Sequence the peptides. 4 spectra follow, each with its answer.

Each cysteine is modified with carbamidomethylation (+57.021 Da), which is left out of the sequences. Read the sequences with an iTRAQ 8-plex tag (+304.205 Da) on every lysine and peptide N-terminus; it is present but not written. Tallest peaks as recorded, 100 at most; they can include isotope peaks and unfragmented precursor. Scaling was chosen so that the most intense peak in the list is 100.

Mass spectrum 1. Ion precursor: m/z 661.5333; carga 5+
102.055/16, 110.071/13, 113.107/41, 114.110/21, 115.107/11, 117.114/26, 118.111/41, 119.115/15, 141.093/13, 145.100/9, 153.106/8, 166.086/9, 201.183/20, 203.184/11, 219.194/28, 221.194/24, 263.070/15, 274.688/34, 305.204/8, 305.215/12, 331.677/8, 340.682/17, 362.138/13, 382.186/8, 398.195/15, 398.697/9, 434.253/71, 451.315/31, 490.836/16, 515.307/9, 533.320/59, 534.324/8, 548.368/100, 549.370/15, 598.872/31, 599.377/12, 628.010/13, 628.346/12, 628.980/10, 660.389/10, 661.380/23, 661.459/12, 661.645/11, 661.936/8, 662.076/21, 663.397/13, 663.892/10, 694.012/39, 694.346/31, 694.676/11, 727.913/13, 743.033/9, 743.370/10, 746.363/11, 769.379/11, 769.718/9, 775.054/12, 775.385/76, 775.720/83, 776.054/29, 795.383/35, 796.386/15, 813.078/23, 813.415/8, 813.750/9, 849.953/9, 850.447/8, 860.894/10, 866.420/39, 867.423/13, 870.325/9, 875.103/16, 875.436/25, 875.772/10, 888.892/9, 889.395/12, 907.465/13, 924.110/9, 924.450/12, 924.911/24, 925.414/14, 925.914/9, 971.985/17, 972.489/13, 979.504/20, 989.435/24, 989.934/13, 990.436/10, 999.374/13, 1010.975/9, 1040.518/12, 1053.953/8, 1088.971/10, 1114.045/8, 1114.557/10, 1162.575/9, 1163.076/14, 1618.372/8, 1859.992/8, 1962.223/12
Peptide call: EVM[+15.9949]DALPFHEDDEEESEKPK picked at isotope +1
Posterior probability: 99%
Share of listed intensity explained: 76%; Order not shown by the fragments: D12-E13, S16-E17
Assigned peaks:
| m/z | ion |
|---|---|
| 548.368 | y2 |
| 775.720 | y14+++ isotope |
| 775.385 | y14+++ |
| 434.253 | b1 |
| 533.320 | b2 |
| 118.111 | tag reporter |
| 113.107 | tag reporter |
| 694.012 | y12+++ |
| 866.420 | b5 |
| 795.383 | b4 |
| 274.688 | y2++ |
| 598.872 | y5++ |
| 694.346 | y12+++ isotope |
| 451.315 | y1 |
| 776.054 | y14+++ 2nd isotope |
| 117.114 | tag reporter |
| 875.436 | y17+++ isotope |
| 924.911 | b13++ |
| 989.435 | b14++ |
| 813.078 | y15+++ |
| 114.110 | tag reporter |
| 979.504 | b6 |
| 971.985 | y11++ |
| 875.103 | y17+++ |
| 102.055 | imm(E) |
| 490.836 | y3++ |
| 549.370 | y2 isotope |
| 119.115 | tag reporter |
| 263.070 | internal M[+15.9949]D |
| 796.386 | b4 isotope |
| 925.414 | b13++ isotope |
| 1163.076 | y14++ isotope |
| 110.071 | imm(H) |
| 972.489 | y11++ isotope |
| 362.138 | internal VM[+15.9949]D |
| 907.465 | y10++ |
| 663.397 | y6++ |
| 989.934 | b14++ isotope |
| 867.423 | b5 isotope |
| 727.913 | y7++ |
| 599.377 | y5++ isotope |
| 1040.518 | y12++ |
| 305.215 | cleaved tag |
| 924.450 | y18+++ isotope |
| 694.676 | y12+++ 2nd isotope |
| 115.107 | tag reporter |
| 990.436 | b14++ 2nd isotope |
| 1114.557 | y13++ isotope |
| 875.772 | y17+++ 2nd isotope |
| 663.892 | y6++ isotope |
| 743.370 | y13+++ isotope |
| 925.914 | b13++ 2nd isotope |
| 743.033 | y13+++ |
| 924.110 | y18+++ |
| 813.750 | y15+++ 2nd isotope |
| 515.307 | b2-H2O |
| 1162.575 | y14++ |
| 849.953 | y9++ |
| 1053.953 | b15++ |
| 813.415 | y15+++ isotope |
| 850.447 | y9++ isotope |
| 382.186 | internal PFH |
| 534.324 | b2 isotope |
| 1114.045 | y13++ |

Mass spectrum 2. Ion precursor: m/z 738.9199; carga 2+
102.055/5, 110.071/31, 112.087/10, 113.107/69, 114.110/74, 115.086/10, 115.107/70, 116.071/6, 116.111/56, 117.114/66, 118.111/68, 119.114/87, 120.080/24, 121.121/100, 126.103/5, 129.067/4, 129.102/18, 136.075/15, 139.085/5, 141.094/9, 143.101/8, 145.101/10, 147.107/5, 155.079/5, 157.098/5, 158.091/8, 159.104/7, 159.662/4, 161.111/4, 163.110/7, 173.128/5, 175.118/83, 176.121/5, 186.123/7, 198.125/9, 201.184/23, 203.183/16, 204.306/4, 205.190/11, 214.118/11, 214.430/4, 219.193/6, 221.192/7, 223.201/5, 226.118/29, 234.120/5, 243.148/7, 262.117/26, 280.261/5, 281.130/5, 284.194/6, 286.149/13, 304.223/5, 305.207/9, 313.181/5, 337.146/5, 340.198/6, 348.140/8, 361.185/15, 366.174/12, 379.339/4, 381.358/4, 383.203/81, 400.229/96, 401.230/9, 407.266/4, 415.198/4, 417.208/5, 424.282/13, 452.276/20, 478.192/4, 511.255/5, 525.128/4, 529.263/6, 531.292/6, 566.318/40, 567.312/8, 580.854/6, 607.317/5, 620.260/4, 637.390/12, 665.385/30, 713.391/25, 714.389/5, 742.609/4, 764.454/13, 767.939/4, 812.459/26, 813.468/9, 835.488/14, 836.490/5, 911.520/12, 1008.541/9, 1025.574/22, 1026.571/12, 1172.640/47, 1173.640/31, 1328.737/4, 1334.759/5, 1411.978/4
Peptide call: FNVVALEPQR
Posterior probability: 90%
Mass error: -10.2 ppm; Share of listed intensity explained: 71%; Order not shown by the fragments: P8-Q9
Assigned peaks:
| m/z | ion |
|---|---|
| 121.121 | tag reporter |
| 400.229 | y3 |
| 119.114 | tag reporter |
| 175.118 | y1 |
| 383.203 | y3-NH3 |
| 114.110 | tag reporter |
| 115.107 | tag reporter |
| 113.107 | tag reporter |
| 118.111 | tag reporter |
| 117.114 | tag reporter |
| 116.111 | tag reporter |
| 566.318 | b2 |
| 665.385 | b3 |
| 226.118 | internal PQ |
| 812.459 | y7 |
| 713.391 | y6 |
| 1025.574 | y9 |
| 452.276 | b1 |
| 835.488 | b5 |
| 286.149 | y2-NH3 |
| 424.282 | a1 |
| 764.454 | b4 |
| 1026.571 | y9 isotope |
| 637.390 | a3 |
| 911.520 | y8 |
| 214.118 | internal NV |
| 112.087 | imm(R-NH3) |
| 813.468 | y7 isotope |
| 1008.541 | y9-NH3 |
| 198.125 | internal PQ-CO |
| 401.230 | y3 isotope |
| 305.207 | cleaved tag |
| 158.091 | y1-NH3 |
| 567.312 | b2 isotope |
| 186.123 | internal NV-CO |
| 529.263 | y4 |
| 284.194 | internal VAL |
| 102.055 | imm(E) |
| 836.490 | b5 isotope |
| 511.255 | y4-H2O |
| 714.389 | y6 isotope |
| 176.121 | y1 isotope |
| 313.181 | internal NVV |

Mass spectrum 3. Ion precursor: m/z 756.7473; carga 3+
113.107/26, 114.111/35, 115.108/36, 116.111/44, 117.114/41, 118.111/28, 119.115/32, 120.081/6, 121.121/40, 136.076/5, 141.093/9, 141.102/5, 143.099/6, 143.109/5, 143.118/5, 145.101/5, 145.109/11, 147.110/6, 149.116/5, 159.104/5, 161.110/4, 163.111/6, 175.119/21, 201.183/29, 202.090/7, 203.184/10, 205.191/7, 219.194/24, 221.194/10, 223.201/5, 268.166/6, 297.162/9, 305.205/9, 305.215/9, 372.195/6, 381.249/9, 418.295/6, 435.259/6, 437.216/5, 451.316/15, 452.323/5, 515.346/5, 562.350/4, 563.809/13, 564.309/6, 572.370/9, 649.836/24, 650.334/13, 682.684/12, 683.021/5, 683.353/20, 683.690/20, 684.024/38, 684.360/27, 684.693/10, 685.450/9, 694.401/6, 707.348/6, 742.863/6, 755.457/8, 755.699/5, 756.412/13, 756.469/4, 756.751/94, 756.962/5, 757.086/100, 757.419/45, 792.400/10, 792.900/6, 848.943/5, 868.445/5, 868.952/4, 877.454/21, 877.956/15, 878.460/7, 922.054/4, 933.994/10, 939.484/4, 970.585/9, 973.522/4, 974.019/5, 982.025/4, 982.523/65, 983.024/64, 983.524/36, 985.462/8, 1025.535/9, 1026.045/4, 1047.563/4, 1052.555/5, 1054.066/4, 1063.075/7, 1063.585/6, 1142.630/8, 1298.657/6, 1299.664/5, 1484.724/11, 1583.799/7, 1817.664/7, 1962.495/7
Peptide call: PLGLVADGDQEKFDR
Posterior probability: 99%
Mass error: -7.5 ppm; Share of listed intensity explained: 54%; Order not shown by the fragments: G8-D9, Q10-E11, F13-D14
Assigned peaks:
| m/z | ion |
|---|---|
| 757.086 | p+++ isotope |
| 756.751 | p+++ |
| 757.419 | p+++ 2nd isotope |
| 116.111 | tag reporter |
| 117.114 | tag reporter |
| 121.121 | tag reporter |
| 115.108 | tag reporter |
| 114.111 | tag reporter |
| 119.115 | tag reporter |
| 118.111 | tag reporter |
| 113.107 | tag reporter |
| 649.836 | y8++ |
| 175.119 | y1 |
| 877.454 | y13++ |
| 877.956 | y13++ isotope |
| 563.809 | y6++ |
| 650.334 | y8++ isotope |
| 1484.724 | y10 |
| 792.400 | y11++ |
| 933.994 | y14++ |
| 572.370 | b3 |
| 970.585 | b7 |
| 305.215 | cleaved tag |
| 685.450 | b4 |
| 1142.630 | b9 |
| 878.460 | y13++ 2nd isotope |
| 1583.799 | y11 |
| 792.900 | y11++ isotope |
| 1298.657 | y8 |
| 564.309 | y6++ isotope |
| 742.863 | y10++ |
| 435.259 | y4++ |
| 707.348 | y9++ |
| 848.943 | y12++ |
| 868.445 | y13-H2O++ |
| 515.346 | b2 |
| 1299.664 | y8 isotope |
| 437.216 | y3 |
| 1047.563 | b14++ |
| 868.952 | y13-H2O++ isotope |

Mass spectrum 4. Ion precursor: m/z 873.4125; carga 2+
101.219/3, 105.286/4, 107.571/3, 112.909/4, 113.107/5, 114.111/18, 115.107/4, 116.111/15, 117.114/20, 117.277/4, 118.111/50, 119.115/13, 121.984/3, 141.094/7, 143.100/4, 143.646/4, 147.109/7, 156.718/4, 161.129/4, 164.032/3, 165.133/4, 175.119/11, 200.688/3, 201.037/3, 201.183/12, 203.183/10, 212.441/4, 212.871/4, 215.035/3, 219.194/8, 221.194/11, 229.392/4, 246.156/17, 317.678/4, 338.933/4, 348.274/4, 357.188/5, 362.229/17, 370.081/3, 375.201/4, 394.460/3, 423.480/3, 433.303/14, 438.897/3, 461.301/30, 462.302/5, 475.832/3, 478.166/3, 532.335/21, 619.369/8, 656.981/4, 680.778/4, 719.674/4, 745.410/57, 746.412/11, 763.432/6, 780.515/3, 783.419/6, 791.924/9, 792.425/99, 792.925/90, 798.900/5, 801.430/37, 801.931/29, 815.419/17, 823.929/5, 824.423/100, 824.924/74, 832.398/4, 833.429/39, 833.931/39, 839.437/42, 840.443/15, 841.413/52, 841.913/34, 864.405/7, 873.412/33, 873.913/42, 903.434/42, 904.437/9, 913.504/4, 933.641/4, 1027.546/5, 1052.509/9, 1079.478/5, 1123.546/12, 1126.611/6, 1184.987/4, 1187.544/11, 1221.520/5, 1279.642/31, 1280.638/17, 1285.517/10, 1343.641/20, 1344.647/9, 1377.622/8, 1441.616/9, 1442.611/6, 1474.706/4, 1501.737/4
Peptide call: GVASGS[+79.9663]PANVM[+15.9949]EAR
Posterior probability: 99%
Mass error: -1.0 ppm; Share of listed intensity explained: 54%; Order not shown by the fragments: G5-S6, P7-M11
Assigned peaks:
| m/z | ion |
|---|---|
| 824.423 | p-H3PO4++ |
| 824.924 | p-H3PO4++ isotope |
| 745.410 | b6-H3PO4 |
| 841.413 | p-CH4SO++ |
| 118.111 | tag reporter |
| 873.913 | p++ isotope |
| 839.437 | y8-CH4SO |
| 903.434 | y8 |
| 841.913 | p-CH4SO++ isotope |
| 873.412 | p++ |
| 461.301 | b2 |
| 532.335 | b3 |
| 117.114 | tag reporter |
| 114.111 | tag reporter |
| 246.156 | y2 |
| 362.229 | b1 |
| 840.443 | y8-CH4SO isotope |
| 116.111 | tag reporter |
| 433.303 | a2 |
| 119.115 | tag reporter |
| 746.412 | b6-H3PO4 isotope |
| 1187.544 | y12-H3PO4 |
| 175.119 | y1 |
| 1285.517 | y12 |
| 904.437 | y8 isotope |
| 619.369 | b4 |
| 864.405 | p-H2O++ |
| 1126.611 | b10-H3PO4 |
| 1221.520 | y12-CH4SO |
| 113.107 | tag reporter |
| 1027.546 | b9-H3PO4 |
| 462.302 | b2 isotope |
| 357.188 | y3-H2O |
| 375.201 | y3 |
| 913.504 | b8-H3PO4 |
| 115.107 | tag reporter |

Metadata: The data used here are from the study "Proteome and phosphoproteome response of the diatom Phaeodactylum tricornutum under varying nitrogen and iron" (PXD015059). Source organism: Phaeodactylum tricornutum. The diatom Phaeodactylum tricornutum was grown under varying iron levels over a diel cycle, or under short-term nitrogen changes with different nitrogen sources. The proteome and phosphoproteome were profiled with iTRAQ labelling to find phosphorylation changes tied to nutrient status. The instrument in this experiment was LTQ Orbitrap Velos.